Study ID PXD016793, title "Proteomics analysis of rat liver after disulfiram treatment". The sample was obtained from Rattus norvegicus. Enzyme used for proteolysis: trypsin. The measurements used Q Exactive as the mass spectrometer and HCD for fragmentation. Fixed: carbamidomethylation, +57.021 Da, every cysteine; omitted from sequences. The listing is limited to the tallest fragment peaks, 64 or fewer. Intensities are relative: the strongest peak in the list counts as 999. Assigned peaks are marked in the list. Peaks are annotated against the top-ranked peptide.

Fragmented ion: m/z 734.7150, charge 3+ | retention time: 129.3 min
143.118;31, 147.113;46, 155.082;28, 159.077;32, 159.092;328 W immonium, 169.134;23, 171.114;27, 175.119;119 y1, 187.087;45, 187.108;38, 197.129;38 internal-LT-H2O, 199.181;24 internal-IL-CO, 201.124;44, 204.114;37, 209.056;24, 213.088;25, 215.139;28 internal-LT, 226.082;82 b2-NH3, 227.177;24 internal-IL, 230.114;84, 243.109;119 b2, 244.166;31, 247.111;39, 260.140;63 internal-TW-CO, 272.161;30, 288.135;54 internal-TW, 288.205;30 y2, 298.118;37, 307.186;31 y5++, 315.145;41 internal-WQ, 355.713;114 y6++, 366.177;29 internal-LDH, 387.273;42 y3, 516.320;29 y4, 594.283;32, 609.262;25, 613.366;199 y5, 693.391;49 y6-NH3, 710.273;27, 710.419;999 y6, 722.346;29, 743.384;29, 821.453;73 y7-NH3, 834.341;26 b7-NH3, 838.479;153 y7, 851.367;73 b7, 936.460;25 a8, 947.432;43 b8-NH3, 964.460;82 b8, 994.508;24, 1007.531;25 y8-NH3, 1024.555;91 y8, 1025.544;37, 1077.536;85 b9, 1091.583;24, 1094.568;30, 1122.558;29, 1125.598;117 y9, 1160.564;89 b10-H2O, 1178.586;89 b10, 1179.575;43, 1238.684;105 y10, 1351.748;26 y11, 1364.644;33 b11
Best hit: NQQDLDHILTWQPPEVIR [secure]
PTMs: none | Molecular formula: C98H152N28O30 | Monoisotopic mass: 2201.1229 Da | Explained intensity: 79% | Bond coverage: 12 of 17